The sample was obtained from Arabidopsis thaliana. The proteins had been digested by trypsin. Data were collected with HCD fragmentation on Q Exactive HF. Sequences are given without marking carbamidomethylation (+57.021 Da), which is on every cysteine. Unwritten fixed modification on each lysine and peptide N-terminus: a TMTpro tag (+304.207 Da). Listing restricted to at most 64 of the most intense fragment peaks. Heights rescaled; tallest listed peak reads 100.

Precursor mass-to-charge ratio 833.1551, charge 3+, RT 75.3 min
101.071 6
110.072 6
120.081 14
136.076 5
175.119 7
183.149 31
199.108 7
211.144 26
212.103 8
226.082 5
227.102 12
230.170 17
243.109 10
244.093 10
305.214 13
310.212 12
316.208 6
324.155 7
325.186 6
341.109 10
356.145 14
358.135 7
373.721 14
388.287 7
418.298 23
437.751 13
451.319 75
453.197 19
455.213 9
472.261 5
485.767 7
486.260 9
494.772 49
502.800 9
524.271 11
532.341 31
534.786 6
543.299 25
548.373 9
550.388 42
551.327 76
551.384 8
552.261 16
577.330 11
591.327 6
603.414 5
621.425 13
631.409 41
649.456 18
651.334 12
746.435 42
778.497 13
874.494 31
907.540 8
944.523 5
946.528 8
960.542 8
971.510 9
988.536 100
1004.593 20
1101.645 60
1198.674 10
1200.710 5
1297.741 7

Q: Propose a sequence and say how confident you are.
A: LNVDQNPLVVPPEEVVK
Confidence: 99%

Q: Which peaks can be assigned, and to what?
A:
101.071  Imm-Q
183.149  internal PL-CO
199.108  internal PE-CO
211.144  internal PL
212.103  internal NP
227.102  internal PE
243.109  internal QN
244.093  internal DQ
305.214  cleaved tag
310.212  internal PLV
324.155  internal PPE
325.186  internal NPL
356.145  internal PEE
358.135  internal DQN
418.298  b_1
451.319  y_1
453.197  internal PPEE
455.213  internal PEEV
502.800  y_6++
532.341  b_2
550.388  y_2
551.327  y_7++
552.261  internal PPEEV
603.414  a_3
631.409  b_3
649.456  y_3
651.334  internal PPEEVV
746.435  b_4
778.497  y_4
874.494  b_5
907.540  y_5
960.542  a_6
971.510  b_6-NH3
988.536  b_6
1004.593  y_6
1101.645  y_7
1198.674  b_8
1200.710  y_8
1297.741  b_9

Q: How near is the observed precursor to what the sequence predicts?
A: Theoretical m/z = 833.1556, thus error = -0.6 ppm.

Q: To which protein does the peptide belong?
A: Plant intracellular Ras-group-related LRR protein 9 (PIRL9, Q8VYG9), residues 413 to 429 (other genes whose proteins hold it: 3).

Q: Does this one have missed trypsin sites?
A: Missed sites: 0.

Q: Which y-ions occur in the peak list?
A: y1, y2, y3, y4, y5, y6, y7 and y8.